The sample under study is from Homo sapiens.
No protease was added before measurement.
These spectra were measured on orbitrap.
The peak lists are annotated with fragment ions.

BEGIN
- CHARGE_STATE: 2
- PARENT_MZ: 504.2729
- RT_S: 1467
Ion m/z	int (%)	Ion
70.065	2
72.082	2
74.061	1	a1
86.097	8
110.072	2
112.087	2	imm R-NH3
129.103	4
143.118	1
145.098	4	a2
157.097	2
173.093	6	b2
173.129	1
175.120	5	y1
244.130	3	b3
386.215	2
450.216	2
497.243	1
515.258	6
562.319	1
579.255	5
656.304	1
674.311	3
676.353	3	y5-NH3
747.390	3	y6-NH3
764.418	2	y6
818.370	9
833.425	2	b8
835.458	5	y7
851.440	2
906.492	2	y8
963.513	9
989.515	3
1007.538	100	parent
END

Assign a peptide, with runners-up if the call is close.
1. TAAANFTRR - near certain, 99%

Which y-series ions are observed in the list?
y1, y6, y7 and y8.